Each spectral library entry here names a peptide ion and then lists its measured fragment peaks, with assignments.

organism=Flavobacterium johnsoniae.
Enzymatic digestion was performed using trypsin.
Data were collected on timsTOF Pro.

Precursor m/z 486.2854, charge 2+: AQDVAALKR
298.103/98 [b3-17]
304.145/47
315.129/153 [b3]
329.182/22
342.217/23
344.168/25
369.180/18
372.223/37
384.261/29 [AALK internal]
386.200/36 [a4]
387.206/48
387.234/81
396.178/29
413.201/32
414.197/111 [b4]
416.297/72 [y3]
441.759/30 [y8-18(2+)]
442.238/30
442.265/112
447.233/38
451.258/42
468.196/22
468.763/129
469.208/30
470.254/16
477.210/37
479.755/41
497.194/21
501.305/29
513.221/45
519.189/20
522.283/17
529.308/15
539.334/22
541.347/18 [y5-17]
558.373/990 [y5]
563.344/14
568.358/21
569.351/15
640.413/50 [y6-17]
644.320/28
657.435/384 [y6]
666.372/92
667.431/13
673.343/21
684.421/22
692.377/24
693.365/104
696.278/23
697.261/19
701.335/17
714.391/14
728.473/24
754.460/87 [y7-18]
755.445/56 [y7-17]
772.466/1000 [y7]
787.416/25
790.428/41
829.440/53
847.449/104
868.440/13
883.501/181 [y8-17]
900.295/15
901.540/17
Certainty: 0.98